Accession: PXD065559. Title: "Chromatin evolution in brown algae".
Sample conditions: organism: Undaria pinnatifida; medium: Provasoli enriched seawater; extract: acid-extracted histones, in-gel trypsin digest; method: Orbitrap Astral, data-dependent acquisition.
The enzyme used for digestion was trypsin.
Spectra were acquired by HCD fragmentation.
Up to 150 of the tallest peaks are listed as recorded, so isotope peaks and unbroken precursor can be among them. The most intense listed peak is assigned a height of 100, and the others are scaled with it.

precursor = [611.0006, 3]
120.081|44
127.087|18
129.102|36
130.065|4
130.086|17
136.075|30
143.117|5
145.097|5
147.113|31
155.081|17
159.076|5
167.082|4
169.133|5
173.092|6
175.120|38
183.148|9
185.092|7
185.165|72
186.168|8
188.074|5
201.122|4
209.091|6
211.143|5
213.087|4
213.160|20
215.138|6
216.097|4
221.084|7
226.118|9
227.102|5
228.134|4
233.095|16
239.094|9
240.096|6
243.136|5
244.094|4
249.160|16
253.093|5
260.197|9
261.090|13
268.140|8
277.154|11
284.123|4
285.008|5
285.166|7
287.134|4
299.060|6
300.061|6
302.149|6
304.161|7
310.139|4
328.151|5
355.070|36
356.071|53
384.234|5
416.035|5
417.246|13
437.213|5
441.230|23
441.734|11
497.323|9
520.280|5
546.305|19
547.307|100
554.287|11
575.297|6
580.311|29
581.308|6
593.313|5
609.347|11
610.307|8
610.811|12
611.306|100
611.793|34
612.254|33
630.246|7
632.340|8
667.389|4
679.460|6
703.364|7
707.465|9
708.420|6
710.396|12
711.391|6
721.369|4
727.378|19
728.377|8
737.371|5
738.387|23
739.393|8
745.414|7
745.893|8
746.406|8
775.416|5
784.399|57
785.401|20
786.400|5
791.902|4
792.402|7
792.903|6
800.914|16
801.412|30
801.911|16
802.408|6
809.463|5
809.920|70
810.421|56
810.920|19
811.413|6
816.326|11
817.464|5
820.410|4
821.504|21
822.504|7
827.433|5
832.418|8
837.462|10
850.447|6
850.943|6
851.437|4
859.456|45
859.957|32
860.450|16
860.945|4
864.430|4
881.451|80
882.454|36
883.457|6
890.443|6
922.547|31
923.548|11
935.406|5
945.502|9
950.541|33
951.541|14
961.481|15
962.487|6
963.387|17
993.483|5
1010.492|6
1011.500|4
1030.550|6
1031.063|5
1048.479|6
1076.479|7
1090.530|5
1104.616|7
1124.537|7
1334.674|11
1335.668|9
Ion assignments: 175.12 -> y1; 304.16 -> y2; 417.25 -> y3; 580.31 -> y4; 727.38 -> y5; 784.40 -> y6; 881.45 -> y7; 441.23 -> y7++; 1010.49 -> y8; 1124.54 -> y9; 1334.67 -> y11; 745.89 -> y12++; 809.92 -> y13++; 859.46 -> y14++; 213.16 -> b2; 497.32 -> b4; 249.16 -> b4++; 821.50 -> b7; 950.54 -> b8; 1104.62 -> b10; 287.13 -> y2-NH3; 864.43 -> y7-NH3; 800.91 -> y13-H2O++; 801.41 -> y13-NH3++; 850.45 -> y14-H2O++; 185.17 -> a2; 922.55 -> a8; 127.09 -> int. PG-CO; 155.08 -> int. PG; 183.15 -> int. PI-CO; 209.09 -> int. EP-H2O; 211.14 -> int. PI; 215.14 -> int. LE-CO; 216.10 -> int. NE-CO; 227.10 -> int. EP; 228.13 -> int. VQ; 243.14 -> int. LE; 244.09 -> int. NE; 277.15 -> int. YL; 284.12 -> int. EPG; 285.17 -> int. QR; 302.15 -> int. PGF; 384.23 -> int. VQR; 120.08 -> imm. F; 136.08 -> imm. Y; 186.17 -> a2 isotope; 441.73 -> y7++ isotope; 728.38 -> y5 isotope; 785.40 -> y6 isotope; 786.40 -> y6 2nd isotope; 801.91 -> y13-NH3++ isotope; 802.41 -> y13-NH3++ 2nd isotope; 810.42 -> y13++ isotope; 810.92 -> y13++ 2nd isotope; 822.50 -> b7 isotope; 850.94 -> y14-H2O++ isotope; 851.44 -> y14-H2O++ 2nd isotope; 859.96 -> y14++ isotope; 882.45 -> y7 isotope; 883.46 -> y7 2nd isotope; 923.55 -> a8 isotope; 951.54 -> b8 isotope; 1011.50 -> y8 isotope; 1335.67 -> y11 isotope
Candidate: IVQRPINEPGFYLER
How sure: 0.99
Modifications: none
Explained intensity: 54%
Protein match: Multifunctional fusion protein (rbcS, A0A6B7IIU5)
Protein positions: 99-113
Measured neutral mass: 1829.980 Da